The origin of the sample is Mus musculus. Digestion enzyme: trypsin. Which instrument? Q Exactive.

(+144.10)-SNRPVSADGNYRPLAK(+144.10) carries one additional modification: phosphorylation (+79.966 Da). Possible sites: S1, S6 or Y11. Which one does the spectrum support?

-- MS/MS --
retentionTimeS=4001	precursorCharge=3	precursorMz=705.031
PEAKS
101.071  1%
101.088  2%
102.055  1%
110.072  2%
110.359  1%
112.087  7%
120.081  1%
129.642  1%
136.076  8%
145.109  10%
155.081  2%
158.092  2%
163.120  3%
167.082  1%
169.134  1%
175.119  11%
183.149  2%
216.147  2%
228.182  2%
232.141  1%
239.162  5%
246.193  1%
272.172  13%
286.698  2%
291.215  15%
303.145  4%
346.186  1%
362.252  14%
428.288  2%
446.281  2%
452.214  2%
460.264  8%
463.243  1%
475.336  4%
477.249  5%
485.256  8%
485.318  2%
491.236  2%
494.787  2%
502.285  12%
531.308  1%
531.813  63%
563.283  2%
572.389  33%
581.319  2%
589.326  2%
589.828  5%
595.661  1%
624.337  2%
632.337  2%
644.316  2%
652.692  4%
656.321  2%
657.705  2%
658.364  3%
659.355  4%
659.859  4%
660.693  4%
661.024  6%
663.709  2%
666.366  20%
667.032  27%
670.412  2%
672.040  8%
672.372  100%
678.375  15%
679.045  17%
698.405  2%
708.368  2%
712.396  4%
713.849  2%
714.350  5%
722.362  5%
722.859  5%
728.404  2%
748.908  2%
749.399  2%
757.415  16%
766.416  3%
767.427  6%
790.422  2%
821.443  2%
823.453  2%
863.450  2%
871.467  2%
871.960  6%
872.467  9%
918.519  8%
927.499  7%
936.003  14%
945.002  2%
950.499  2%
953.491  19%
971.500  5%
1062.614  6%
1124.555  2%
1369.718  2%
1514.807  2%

The answer is S6, corresponding to (+144.10)-SNRPVS(+79.97)ADGNYRPLAK(+144.10). It is S6, and not S1, that fits b2 at 346.186, b3 at 502.285 and b5 at 698.405. For y8^2 at 531.813, y9^2 at 589.326 and y8 at 1062.614, S6 gives a match and placement on Y11 gives none.

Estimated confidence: 99%
Peak labels: p-98^3 (672.37); y8^2 (531.81); y4 (572.39); b8-98 (953.49); y13-98^2 (757.42); y1 (291.22); y2 (362.25); b3 (502.29); intact tag (145.11); imm Y (136.08); b3-17 (485.26); imm R-17 (112.09); b6-98 (767.43); y8 (1062.61); b12-98^2 M+1 (722.86); b12-98^2 (722.36); b8-98^2 (477.25); y3 (475.34); y11-98^2 M+1 (659.86); y11-98^2 (659.36); y7-17^2 (494.79); a5 (670.41); y4^2 (286.70); y9^2 (589.33); b10-98 (1124.56); b5 (698.41); y6^2 (446.28); b11-98^2 (644.32); internal GNYR (491.24); b2 (346.19); b1 (232.14)